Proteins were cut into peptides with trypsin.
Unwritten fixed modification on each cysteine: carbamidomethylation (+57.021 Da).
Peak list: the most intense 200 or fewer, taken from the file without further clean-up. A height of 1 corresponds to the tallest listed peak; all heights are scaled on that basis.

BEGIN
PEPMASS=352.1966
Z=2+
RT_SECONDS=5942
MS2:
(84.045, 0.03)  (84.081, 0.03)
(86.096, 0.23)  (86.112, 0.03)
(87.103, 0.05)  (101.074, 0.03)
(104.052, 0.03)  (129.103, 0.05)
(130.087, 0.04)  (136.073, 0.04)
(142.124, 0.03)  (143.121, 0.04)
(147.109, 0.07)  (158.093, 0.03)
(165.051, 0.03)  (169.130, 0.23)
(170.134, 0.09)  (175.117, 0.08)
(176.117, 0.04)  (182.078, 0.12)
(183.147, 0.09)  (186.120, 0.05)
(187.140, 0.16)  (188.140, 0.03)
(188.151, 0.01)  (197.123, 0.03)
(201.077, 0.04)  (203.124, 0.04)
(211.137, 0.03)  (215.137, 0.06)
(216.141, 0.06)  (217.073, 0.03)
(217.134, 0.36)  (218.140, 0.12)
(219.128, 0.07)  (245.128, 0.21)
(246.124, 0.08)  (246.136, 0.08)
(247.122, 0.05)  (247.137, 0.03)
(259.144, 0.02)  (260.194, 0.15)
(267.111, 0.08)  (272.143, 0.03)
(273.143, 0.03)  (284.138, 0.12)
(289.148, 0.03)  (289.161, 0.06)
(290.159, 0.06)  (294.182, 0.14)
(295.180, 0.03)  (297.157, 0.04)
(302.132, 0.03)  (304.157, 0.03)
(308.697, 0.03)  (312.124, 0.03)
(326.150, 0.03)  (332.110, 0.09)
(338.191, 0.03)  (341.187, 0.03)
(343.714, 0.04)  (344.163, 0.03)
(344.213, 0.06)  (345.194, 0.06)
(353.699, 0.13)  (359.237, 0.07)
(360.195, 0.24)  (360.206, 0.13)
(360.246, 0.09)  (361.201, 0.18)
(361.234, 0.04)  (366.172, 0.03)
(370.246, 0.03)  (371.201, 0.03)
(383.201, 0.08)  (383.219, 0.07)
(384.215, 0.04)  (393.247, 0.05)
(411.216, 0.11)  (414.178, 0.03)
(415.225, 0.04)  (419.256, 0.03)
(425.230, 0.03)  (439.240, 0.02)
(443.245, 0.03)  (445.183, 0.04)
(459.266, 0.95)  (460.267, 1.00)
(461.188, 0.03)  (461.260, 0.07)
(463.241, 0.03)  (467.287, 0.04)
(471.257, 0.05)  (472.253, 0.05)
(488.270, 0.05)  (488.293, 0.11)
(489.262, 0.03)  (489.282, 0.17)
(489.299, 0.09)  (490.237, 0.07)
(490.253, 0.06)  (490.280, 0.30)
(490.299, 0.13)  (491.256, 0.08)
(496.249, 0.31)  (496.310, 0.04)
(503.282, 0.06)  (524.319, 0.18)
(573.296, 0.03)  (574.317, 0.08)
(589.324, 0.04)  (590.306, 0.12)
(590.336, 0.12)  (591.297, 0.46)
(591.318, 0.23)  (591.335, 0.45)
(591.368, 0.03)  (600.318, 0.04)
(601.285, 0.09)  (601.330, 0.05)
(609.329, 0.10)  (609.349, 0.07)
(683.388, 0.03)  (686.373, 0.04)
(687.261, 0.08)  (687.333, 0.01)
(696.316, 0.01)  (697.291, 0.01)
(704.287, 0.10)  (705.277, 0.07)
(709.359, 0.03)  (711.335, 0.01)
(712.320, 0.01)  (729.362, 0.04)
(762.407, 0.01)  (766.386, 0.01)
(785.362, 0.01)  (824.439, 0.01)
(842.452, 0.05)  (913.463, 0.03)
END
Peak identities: 175.117 -> y1 +R, 289.161 -> y3 +GG, 360.195 -> y4 +A, 459.266 -> y5 +V, 590.306 -> y6 +M, 245.128 -> b2 +LM, 472.253 -> b5 +VAG, 158.093 -> y1-NH3, 217.134 -> a2, 86.096 -> Imm-L/I, 104.052 -> Imm-M, 218.140 -> a2 isotope
Likeliest peptide: LMVAGGR
Reliability: near certain
Modified residues: none
Chemical formula: C29H54N10O8S
Monoisotopic mass: 702.3847 Da
Error: -8.6 ppm
Explained intensity: 20%
Bond coverage: 6 of 6
Source protein: Biotin synthase (bioB, O25956)
Residues: 222-228
Taxon: Helicobacter pylori
Precursor neutral mass: 702.379 Da